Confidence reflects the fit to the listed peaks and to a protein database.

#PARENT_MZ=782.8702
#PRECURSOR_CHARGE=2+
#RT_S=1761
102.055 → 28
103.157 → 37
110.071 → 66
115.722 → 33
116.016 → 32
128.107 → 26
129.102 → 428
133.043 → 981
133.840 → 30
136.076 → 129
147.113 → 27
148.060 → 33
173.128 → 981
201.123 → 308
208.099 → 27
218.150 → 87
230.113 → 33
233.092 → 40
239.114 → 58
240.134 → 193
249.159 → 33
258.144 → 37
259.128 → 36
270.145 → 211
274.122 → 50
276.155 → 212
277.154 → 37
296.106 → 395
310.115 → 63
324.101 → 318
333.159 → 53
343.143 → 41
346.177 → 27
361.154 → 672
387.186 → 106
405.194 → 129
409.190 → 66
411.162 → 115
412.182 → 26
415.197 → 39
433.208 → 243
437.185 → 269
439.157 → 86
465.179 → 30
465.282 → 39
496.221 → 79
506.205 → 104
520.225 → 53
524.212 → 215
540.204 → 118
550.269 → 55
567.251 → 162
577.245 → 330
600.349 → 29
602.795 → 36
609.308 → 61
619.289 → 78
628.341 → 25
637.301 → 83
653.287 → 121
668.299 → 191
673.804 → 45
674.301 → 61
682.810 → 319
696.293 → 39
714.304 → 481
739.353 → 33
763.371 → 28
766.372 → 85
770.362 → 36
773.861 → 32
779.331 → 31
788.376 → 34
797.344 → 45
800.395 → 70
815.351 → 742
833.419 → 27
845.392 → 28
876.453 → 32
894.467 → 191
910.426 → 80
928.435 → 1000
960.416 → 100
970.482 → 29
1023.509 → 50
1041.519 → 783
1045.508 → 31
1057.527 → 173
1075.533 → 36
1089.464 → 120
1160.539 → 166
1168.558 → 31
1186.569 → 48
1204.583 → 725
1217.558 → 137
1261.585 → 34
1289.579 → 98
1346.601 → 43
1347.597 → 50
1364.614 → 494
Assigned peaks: 148.060 is y1 +E, 276.155 is y2 +K, 405.194 is y3 +E, 520.225 is y4 +D, 577.245 is y5 +G, 714.304 is y6 +H, 815.351 is y7 +T, 928.435 is y8 +I, 1041.519 is y9 +I, 1204.583 is y10 +Y, 602.795 is y10 2+, 1364.614 is y11 +C[Carbamidomethyl], 682.810 is y11 2+, 739.353 is y12 2+ +L, 201.123 is b2 +SL, 361.154 is b3 +C[Carbamidomethyl], 524.212 is b4 +Y, 637.301 is b5 +I, 1045.508 is b9, 1160.539 is b10 +D, 1289.579 is b11 +E, 258.144 is y2-H2O, 259.128 is y2-NH3, 387.186 is y3-H2O, 696.293 is y6-H2O, 797.344 is y7-H2O, 910.426 is y8-H2O, 1023.509 is y9-H2O, 1186.569 is y10-H2O, 1346.601 is y11-H2O, 1347.597 is y11-NH3, 673.804 is y11-H2O 2+, 674.301 is y11-NH3 2+, 343.143 is b3-H2O, 506.205 is b4-H2O, 619.289 is b5-H2O, 833.419 is b7-H2O, 970.482 is b8-H2O, 173.128 is a2, 333.159 is a3, 496.221 is a4, 609.308 is a5, 1261.585 is a11, 773.861 is prec-H2O 2+, 239.114 is int. TH, 249.159 is int. YI-CO, 274.122 is int. LC[Carbamidomethyl], 277.154 is int. YI, 296.106 is int. C[Carbamidomethyl]Y-CO, 310.115 is int. HGD, 324.101 is int. C[Carbamidomethyl]Y, 411.162 is int. THGD, 437.185 is int. LC[Carbamidomethyl]Y, 439.157 is int. HGDE, 465.282 is int. IITH, 550.269 is int. LC[Carbamidomethyl]YI, 102.055 is immonium E, 110.071 is immonium H, 133.043 is immonium C(cam), 136.076 is immonium Y
Possible identities:
* SLC[Carbamidomethyl]YIITHGDEKE, high, 99%
PTMs: carbamidomethylation on C3
Molecular formula: C67H105N17O24S
Precursor mass error: +1.2 ppm
Intensity explained: 78%
From protein: Myosin regulatory light chain 2, atrial isoform (MYL7, Q01449)
Protein positions: 162-174
Measured neutral mass: 1563.726 Da
Termini: one end was not made by the enzyme
Order taken from the database: none

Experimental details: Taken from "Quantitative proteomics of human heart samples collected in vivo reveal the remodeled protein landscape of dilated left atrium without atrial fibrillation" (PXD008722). The analysed material came from Homo sapiens. Sample conditions: material: right atrium biopsy; clinical group: mitral valve regurgitation; fraction: 7. Protease for the digest: trypsin. Instrument and fragmentation method: Q Exactive, HCD.